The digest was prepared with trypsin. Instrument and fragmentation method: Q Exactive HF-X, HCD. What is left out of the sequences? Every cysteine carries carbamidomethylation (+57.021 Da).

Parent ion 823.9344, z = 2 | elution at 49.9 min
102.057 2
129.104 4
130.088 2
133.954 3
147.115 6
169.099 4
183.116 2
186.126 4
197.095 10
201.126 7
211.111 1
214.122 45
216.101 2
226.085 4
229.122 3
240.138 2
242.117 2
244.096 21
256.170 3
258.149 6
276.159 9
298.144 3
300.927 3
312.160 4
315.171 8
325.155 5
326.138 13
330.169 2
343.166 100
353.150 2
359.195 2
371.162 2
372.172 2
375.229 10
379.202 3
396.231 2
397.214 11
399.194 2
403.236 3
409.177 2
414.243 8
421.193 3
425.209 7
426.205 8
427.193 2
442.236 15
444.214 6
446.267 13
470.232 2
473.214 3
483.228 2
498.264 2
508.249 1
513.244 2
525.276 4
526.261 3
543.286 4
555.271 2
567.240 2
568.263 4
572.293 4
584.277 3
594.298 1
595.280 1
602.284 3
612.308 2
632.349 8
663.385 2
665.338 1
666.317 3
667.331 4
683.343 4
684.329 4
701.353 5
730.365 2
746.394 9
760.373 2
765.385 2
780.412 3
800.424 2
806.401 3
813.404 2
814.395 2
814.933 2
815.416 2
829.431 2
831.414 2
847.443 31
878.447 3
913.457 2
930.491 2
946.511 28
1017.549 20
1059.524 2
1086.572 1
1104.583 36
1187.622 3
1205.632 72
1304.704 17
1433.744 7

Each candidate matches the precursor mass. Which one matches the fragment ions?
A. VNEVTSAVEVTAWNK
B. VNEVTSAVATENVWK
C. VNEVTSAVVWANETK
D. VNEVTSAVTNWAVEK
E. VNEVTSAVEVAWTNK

Answer: D (VNEVTSAVTNWAVEK). b and y ions matched: 14 for A, 14 for B, 14 for C, 19 for D and 14 for E.

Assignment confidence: firm
Ion assignments: y1 147.115, y2 276.159, y3 375.229, y4 446.267, y5 632.349, y6 746.394, y7 847.443, y8 946.511, y9 1017.549, y10 1104.583, y11 1205.632, y12 1304.704, y13 1433.744, b2 214.122, b3 343.166, b4 442.236, b5 543.286, b7 701.353, b8 800.424, y1-H2O 129.104, y1-NH3 130.088, y2-H2O 258.149, y7-H2O 829.431, y10-H2O 1086.572, y11-H2O 1187.622, b2-NH3 197.095, b3-H2O 325.155, b3-NH3 326.138, b4-NH3 425.209, b5-H2O 525.276, b5-NH3 526.261, b6-H2O 612.308, b7-H2O 683.343, b7-NH3 684.329, a2 186.126, a3 315.171, a4 414.243, precursor-H2O²⁺ 814.933, precursor-NH3²⁺ 815.416, internal-VT-H2O 183.116, internal-VT 201.126, internal-EV-H2O 211.111, internal-TN 216.101, internal-NE-H2O 226.085, internal-EV 229.122, internal-NE 244.096, internal-EVT-H2O 312.160, internal-EVT 330.169, internal-VTSA 359.195, internal-NWA 372.172, internal-NEVT 444.214, immonium E 102.057